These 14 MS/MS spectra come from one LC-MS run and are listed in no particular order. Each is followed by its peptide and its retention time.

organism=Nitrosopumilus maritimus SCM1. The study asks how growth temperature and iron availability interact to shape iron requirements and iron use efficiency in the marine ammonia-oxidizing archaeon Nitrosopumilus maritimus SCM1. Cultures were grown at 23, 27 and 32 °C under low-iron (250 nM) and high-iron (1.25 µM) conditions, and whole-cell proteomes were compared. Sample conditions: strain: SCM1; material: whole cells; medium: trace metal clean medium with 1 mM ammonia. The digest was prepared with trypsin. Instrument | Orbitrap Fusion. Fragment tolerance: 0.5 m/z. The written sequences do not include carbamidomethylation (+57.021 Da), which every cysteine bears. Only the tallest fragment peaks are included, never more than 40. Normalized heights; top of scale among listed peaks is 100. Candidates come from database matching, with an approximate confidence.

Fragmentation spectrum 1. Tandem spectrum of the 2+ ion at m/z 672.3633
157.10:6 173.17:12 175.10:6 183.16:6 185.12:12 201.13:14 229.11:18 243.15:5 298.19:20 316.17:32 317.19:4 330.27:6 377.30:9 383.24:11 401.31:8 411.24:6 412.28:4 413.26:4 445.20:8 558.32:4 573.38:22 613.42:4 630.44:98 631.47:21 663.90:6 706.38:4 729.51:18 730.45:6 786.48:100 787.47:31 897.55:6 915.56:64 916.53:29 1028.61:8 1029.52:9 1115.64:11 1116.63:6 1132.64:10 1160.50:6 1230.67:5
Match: LDSLEGVGPVTTR (very strong, 99%)
Ion assignments: 175.10: y1, 377.30: y3, 573.38: y5, 630.44: y6, 729.51: y7, 786.48: y8, 915.56: y9, 1028.61: y10, 1115.64: y11, 1230.67: y12, 229.11: b2, 316.17: b3, 558.32: b5, 157.10: y1-H2O, 613.42: y6-NH3, 897.55: y9-H2O, 298.19: b3-H2O, 411.24: b4-H2O, 201.13: a2, 401.31: a4, 631.47: y6 13C, 730.45: y7 13C, 787.47: y8 13C, 916.53: y9 13C, 1116.63: y11 13C
RT (min): 20.5

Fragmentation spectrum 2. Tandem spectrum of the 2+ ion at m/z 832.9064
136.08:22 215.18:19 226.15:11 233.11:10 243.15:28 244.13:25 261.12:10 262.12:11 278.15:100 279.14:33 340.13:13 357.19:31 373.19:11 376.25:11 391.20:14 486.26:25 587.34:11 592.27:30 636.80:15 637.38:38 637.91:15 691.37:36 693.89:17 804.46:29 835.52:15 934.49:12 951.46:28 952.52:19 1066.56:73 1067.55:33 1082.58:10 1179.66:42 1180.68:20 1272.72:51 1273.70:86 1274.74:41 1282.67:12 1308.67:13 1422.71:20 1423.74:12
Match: LENEIDFIVNSEDK (very strong, 99%)
Ion assignments: 262.12: y2, 391.20: y3, 592.27: y5, 691.37: y6, 804.46: y7, 951.46: y8, 1066.56: y9, 1179.66: y10, 1308.67: y11, 1422.71: y12, 243.15: b2, 357.19: b3, 486.26: b4, 373.19: y3-H2O, 934.49: y8-NH3, 226.15: b2-NH3, 340.13: b3-NH3, 215.18: a2, 952.52: y8 13C, 1067.55: y9 13C, 1180.68: y10 13C, 1423.74: y12 13C
RT (min): 35.8

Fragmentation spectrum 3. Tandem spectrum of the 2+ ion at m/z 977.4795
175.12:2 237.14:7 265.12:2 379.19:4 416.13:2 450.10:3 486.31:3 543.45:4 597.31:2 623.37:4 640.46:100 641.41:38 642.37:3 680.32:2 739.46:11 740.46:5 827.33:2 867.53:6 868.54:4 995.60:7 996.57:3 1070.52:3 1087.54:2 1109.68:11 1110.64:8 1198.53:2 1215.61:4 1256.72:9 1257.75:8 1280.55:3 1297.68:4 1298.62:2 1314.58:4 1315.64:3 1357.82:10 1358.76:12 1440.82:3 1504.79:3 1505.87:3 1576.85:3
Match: TYNAM(ox)TFNQQVPGPTLR (very strong, 99%)
Ion assignments: 175.12: y1, 486.31: y4, 543.45: y5, 640.46: y6, 739.46: y7, 867.53: y8, 995.60: y9, 1109.68: y10, 1256.72: y11, 1357.82: y12, 1504.79: y13, 265.12: b2, 379.19: b3, 450.10: b4, 597.31: b5, 1087.54: b9, 1215.61: b10, 1314.58: b11, 623.37: y6-NH3, 680.32: b6-H2O, 827.33: b7-H2O, 1070.52: b9-NH3, 1198.53: b10-NH3, 1297.68: b11-NH3, 237.14: a2, 641.41: y6 13C, 740.46: y7 13C, 868.54: y8 13C, 996.57: y9 13C, 1110.64: y10 13C, 1257.75: y11 13C, 1298.62: b11-NH3 13C, 1315.64: b11 13C, 1505.87: y13 13C
RT (min): 24.2

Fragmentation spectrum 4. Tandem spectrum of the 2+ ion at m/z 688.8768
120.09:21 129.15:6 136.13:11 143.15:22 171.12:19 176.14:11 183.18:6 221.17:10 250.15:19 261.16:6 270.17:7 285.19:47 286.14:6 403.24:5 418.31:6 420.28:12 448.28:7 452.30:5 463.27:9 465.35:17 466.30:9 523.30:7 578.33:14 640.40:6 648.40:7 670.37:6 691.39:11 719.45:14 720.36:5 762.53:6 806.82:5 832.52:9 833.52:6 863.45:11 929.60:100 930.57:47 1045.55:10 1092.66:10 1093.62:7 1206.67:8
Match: GINYPIATESALK (very strong, 99%)
Ion assignments: 418.31: y4, 648.40: y6, 719.45: y7, 832.52: y8, 929.60: y9, 465.35: y9²⁺, 1092.66: y10, 1206.67: y11, 171.12: b2, 285.19: b3, 448.28: b4, 129.15: y1-H2O, 640.40: b6-H2O, 143.15: a2, 420.28: a4, 136.13: immonium Y, 720.36: y7 13C, 833.52: y8 13C, 930.57: y9 13C, 1093.62: y10 13C
RT (min): 25.2

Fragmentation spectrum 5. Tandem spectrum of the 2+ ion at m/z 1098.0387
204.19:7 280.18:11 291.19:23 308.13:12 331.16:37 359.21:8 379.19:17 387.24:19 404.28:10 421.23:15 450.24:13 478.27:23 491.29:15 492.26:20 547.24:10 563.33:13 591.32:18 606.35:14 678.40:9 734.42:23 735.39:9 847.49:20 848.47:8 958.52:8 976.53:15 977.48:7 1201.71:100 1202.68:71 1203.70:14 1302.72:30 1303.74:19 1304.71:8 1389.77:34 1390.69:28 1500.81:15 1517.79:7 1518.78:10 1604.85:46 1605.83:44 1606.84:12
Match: VACFISQSTPQEIQDSISGK (very strong, 99%)
Ion assignments: 204.19: y2, 291.19: y3, 404.28: y4, 491.29: y5, 606.35: y6, 734.42: y7, 847.49: y8, 1201.71: y11, 1302.72: y12, 1389.77: y13, 1517.79: y14, 1604.85: y15, 331.16: b3, 478.27: b4, 591.32: b5, 678.40: b6, 387.24: y4-NH3, 958.52: y9-H2O, 1500.81: y14-NH3, 450.24: a4, 563.33: a5, 976.53: y9 or b9-H2O, 735.39: y7 13C, 848.47: y8 13C, 1202.68: y11 13C, 1303.74: y12 13C, 1390.69: y13 13C, 1605.83: y15 13C
RT (min): 34.0

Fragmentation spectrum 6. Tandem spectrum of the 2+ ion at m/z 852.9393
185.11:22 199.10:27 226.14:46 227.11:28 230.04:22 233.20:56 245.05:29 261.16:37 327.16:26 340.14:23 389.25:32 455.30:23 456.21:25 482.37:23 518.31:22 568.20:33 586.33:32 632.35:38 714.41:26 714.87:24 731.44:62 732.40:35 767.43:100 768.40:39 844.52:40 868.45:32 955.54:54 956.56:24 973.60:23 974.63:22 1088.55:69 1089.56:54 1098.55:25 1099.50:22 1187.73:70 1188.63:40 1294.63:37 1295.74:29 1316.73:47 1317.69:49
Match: FLQEVDEIVGADLEK (very strong, 99%)
Ion assignments: 632.35: y6, 731.44: y7, 844.52: y8, 973.60: y9, 1088.55: y10, 1187.73: y11, 1316.73: y12, 261.16: b2, 518.31: b4, 233.20: a2, 389.25: y3 or b3, 714.41: b6-H2O or y7-NH3, 1089.56: y10 13C, 1188.63: y11 13C
RT (min): 43.1

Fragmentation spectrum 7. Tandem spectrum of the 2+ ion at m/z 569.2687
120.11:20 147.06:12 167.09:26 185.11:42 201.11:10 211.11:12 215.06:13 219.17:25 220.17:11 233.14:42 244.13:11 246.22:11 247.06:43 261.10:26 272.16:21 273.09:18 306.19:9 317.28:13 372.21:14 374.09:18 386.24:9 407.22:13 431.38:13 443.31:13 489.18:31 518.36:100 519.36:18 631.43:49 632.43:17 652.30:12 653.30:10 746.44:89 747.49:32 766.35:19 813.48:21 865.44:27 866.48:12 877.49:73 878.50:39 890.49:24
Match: EMMDISNAVK (very strong, 99%)
Ion assignments: 147.06: y1, 246.22: y2, 317.28: y3, 431.38: y4, 518.36: y5, 631.43: y6, 746.44: y7, 877.49: y8, 261.10: b2, 489.18: b4-H2O, 233.14: a2, 374.09: b3-H2O or y7²⁺, 519.36: y5 13C, 632.43: y6 13C, 747.49: y7 13C, 878.50: y8 13C
RT (min): 20.3

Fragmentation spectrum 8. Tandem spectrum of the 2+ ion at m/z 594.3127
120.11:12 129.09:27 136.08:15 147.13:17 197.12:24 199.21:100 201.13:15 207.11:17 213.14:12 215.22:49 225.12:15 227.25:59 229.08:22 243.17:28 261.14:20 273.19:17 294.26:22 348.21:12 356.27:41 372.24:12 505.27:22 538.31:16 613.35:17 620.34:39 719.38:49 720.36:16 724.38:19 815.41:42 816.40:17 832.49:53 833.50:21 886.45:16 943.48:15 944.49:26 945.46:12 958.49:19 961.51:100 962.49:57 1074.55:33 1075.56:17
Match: ILELVDDENK (very strong, 99%)
Ion assignments: 147.13: y1, 261.14: y2, 505.27: y4, 620.34: y5, 719.38: y6, 832.49: y7, 961.51: y8, 1074.55: y9, 227.25: b2, 356.27: b3, 129.09: y1-H2O, 243.17: y2-H2O, 372.24: y3-H2O, 815.41: y7-NH3, 943.48: y8-H2O, 944.49: y8-NH3, 199.21: a2, 720.36: y6 13C, 816.40: y7-NH3 13C, 833.50: y7 13C, 945.46: y8-NH3 13C, 962.49: y8 13C, 1075.56: y9 13C
RT (min): 21.0

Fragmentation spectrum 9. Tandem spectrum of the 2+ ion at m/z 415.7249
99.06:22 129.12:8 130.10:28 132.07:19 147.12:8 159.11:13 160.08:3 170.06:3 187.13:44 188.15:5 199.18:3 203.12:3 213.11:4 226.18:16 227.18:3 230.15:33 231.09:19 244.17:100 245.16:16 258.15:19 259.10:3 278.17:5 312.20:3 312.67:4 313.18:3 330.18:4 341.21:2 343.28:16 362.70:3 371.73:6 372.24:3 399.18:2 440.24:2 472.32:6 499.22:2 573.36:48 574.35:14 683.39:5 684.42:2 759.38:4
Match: AWTEVPK (very strong, 99%)
Ion assignments: 147.12: y1, 244.17: y2, 343.28: y3, 472.32: y4, 573.36: y5, 759.38: y6, 258.15: b2, 129.12: y1-H2O, 130.10: y1-NH3, 226.18: y2-H2O, 341.21: b3-H2O, 230.15: a2, 159.11: immonium W, 574.35: y5 13C
RT (min): 12.1

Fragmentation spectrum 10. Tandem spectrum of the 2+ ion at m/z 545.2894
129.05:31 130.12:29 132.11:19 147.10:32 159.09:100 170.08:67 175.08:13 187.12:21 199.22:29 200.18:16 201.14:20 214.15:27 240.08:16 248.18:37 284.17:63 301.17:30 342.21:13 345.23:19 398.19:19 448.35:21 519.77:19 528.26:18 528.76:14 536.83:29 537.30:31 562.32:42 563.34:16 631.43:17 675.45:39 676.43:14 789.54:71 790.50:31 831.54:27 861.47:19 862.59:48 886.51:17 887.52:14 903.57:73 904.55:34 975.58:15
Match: WNNINSITK (very strong, 99%)
Ion assignments: 147.10: y1, 248.18: y2, 448.35: y4, 562.32: y5, 675.45: y6, 789.54: y7, 903.57: y8, 301.17: b2, 528.26: b4, 129.05: y1-H2O, 886.51: y8-NH3, 284.17: b2-NH3, 398.19: b3-NH3, 563.34: y5 13C, 676.43: y6 13C, 790.50: y7 13C, 904.55: y8 13C
RT (min): 15.9

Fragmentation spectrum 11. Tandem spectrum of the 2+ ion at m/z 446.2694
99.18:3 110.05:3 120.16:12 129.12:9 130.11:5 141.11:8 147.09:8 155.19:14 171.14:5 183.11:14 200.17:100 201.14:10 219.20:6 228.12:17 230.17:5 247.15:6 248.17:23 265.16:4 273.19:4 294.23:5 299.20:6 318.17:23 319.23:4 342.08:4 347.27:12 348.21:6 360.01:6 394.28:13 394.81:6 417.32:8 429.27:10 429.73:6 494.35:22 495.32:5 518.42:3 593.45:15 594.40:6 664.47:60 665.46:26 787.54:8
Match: NIAVFVTK (very strong, 99%)
Ion assignments: 147.09: y1, 248.17: y2, 347.27: y3, 494.35: y4, 593.45: y5, 664.47: y6, 228.12: b2, 299.20: b3, 129.12: y1-H2O, 230.17: y2-H2O, 200.17: a2, 120.16: immonium F, 495.32: y4 13C, 594.40: y5 13C, 665.46: y6 13C
RT (min): 21.4

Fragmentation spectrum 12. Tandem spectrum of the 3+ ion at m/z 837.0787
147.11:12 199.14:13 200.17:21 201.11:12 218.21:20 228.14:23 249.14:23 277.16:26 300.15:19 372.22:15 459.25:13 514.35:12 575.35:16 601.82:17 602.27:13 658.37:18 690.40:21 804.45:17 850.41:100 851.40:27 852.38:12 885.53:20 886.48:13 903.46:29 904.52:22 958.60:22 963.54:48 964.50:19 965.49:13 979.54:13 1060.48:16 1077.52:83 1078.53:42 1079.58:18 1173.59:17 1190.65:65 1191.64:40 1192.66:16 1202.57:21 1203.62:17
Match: EFLSQAQVSETVLNLCDDEIAK (very strong, 99%)
Ion assignments: 147.11: y1, 218.21: y2, 575.35: y5, 690.40: y6, 850.41: y7, 963.54: y8, 1077.52: y9, 1190.65: y10, 277.16: b2, 804.45: b7, 903.46: b8, 200.17: y2-H2O, 372.22: b3-H2O, 459.25: b4-H2O, 658.37: b6-H2O, 885.53: b8-H2O, 1202.57: b11-H2O, 601.82: b11-H2O²⁺, 249.14: a2, 1060.48: y9-NH3 or y19²⁺, 851.40: y7 13C, 904.52: b8 13C, 964.50: y8 13C, 1078.53: y9 13C, 1191.64: y10 13C, 1203.62: b11-H2O 13C
RT (min): 44.2

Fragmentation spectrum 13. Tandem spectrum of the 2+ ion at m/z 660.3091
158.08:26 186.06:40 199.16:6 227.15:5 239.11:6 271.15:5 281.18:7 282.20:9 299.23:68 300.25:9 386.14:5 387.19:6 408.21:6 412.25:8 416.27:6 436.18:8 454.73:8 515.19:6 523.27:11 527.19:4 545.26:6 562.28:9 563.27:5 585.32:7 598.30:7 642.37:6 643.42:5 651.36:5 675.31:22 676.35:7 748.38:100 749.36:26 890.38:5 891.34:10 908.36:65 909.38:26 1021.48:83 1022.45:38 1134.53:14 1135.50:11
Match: NAILCPQCESK (very strong, 99%)
Ion assignments: 523.27: y4, 748.38: y6, 908.36: y7, 454.73: y7²⁺, 1021.48: y8, 1134.53: y9, 186.06: b2, 299.23: b3, 412.25: b4, 890.38: y7-H2O, 891.34: y7-NH3, 281.18: b3-H2O, 282.20: b3-NH3, 158.08: a2, 271.15: a3, 749.36: y6 13C, 909.38: y7 13C, 1022.45: y8 13C, 1135.50: y9 13C
RT (min): 10.2

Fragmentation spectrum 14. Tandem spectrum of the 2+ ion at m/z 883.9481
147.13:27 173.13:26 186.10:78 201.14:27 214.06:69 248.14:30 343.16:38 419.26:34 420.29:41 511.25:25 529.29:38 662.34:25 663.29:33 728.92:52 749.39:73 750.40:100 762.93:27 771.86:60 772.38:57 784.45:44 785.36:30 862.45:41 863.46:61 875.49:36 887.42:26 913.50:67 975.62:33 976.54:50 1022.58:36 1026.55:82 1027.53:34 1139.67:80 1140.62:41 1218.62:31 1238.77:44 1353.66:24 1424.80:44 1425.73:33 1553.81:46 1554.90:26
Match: NVEADVLIETTASNYK (very strong, 99%)
Ion assignments: 147.13: y1, 784.45: y7, 913.50: y8, 1026.55: y9, 1139.67: y10, 1238.77: y11, 1353.66: y12, 1424.80: y13, 1553.81: y14, 214.06: b2, 343.16: b3, 529.29: b5, 186.10: a2, 511.25: b5-H2O or y4, 1027.53: y9 13C, 1140.62: y10 13C, 1425.73: y13 13C, 1554.90: y14 13C
RT (min): 33.0